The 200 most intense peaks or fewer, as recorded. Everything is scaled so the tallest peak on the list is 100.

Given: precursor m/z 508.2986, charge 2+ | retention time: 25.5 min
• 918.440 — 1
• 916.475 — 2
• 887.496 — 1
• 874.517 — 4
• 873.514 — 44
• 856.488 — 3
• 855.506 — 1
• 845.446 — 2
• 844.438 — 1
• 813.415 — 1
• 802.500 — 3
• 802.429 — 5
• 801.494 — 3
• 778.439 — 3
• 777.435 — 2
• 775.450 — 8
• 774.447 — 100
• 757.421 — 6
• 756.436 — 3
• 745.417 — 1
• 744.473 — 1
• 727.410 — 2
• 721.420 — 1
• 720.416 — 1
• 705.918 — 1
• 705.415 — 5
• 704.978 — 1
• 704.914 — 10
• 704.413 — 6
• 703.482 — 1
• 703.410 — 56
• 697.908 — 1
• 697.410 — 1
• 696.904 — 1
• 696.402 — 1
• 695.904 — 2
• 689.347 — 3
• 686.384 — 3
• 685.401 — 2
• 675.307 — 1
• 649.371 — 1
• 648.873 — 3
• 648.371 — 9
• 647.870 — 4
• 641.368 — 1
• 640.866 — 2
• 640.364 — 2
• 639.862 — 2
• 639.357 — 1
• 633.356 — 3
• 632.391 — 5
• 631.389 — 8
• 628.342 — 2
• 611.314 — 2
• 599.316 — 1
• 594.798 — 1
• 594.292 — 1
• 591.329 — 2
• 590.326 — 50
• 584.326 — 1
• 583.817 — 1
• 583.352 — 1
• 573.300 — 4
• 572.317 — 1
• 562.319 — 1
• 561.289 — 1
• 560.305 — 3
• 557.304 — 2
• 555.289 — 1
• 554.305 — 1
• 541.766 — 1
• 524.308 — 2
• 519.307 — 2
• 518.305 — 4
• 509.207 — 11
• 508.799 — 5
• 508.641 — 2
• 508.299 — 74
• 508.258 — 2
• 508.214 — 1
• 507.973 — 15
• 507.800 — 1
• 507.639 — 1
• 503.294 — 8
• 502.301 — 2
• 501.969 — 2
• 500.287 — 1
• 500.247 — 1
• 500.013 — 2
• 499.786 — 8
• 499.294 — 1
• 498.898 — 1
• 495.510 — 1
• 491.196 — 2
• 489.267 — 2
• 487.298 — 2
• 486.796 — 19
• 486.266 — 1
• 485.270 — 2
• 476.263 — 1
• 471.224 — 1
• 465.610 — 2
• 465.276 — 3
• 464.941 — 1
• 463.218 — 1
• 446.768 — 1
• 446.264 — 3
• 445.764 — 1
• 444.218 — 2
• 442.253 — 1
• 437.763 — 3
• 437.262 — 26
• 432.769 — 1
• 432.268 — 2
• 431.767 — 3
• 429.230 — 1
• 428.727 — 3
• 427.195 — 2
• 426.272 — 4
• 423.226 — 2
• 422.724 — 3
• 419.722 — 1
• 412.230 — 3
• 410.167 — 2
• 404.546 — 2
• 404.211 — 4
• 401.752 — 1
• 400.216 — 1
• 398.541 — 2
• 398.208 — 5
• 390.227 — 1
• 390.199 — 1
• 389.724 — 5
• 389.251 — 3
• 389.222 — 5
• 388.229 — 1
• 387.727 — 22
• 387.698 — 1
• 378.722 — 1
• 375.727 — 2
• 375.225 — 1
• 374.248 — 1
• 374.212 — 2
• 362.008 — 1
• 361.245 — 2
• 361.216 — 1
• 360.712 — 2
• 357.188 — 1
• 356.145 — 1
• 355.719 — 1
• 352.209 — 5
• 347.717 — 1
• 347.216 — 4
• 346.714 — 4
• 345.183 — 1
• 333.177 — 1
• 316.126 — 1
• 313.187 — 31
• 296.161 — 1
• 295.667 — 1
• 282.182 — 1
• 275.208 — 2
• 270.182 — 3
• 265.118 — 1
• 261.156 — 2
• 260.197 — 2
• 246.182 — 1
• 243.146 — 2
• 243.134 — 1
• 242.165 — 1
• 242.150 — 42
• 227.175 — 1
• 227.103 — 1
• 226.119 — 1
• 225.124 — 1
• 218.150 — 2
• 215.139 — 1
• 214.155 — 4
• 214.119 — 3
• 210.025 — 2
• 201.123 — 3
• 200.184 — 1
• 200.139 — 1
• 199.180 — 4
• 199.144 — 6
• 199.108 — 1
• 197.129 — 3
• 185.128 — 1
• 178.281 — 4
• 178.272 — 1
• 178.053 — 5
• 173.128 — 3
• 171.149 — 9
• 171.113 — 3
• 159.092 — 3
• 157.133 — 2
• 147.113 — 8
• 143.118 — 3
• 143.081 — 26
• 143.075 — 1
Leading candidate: [Carbamyl]-VVALSNNKK (confidence 85%)
Error: +0.4 ppm | Bond coverage: 8 of 8 | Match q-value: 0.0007 | Order taken from the database: none
Peak identities: b1 (143.081), internal VA-CO (143.118), y1 (147.113), internal AL-CO (157.133), internal VA (171.113), internal LS-CO (173.128), internal AL (185.128), internal LS (201.123), a2 (214.155), b2 (242.150), internal NK (243.146), y2 (275.208), y5^2+ (295.667), b3 (313.187), internal SNN (316.126), y6^2+ (352.209), internal NNK (357.188), y7-H2O^2+ (378.722), y7^2+ (387.727), y7^2+ 13C (388.229), y3 (389.251), b4 (426.272), y8^2+ (437.262), y8^2+ 13C (437.763), internal SNNK (444.218), y4-NH3 (486.266), parent-H2O^2+ (499.294), parent-NH3^2+ (499.786), parent-NH3^2+ 13C (500.287), y4 (503.294), parent^2+ (508.299), parent^2+ 13C (508.799), y5-H2O (572.317), y5-NH3 (573.300), y5 (590.326), y5 13C (591.329), y6-H2O (685.401), y6-NH3 (686.384), y6 (703.410), y6 13C (704.413), y6 13C2 (705.415), y7-H2O (756.436), y7-NH3 (757.421), y7 (774.447), y7 13C (775.450), y8-H2O (855.506), y8-NH3 (856.488), y8 (873.514), y8 13C (874.517)

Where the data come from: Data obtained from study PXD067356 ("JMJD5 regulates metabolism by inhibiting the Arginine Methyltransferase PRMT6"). Species in the dataset: Homo sapiens and Mus musculus. Proteolysis was carried out with trypsin. These are HCD spectra acquired on Orbitrap Fusion Lumos.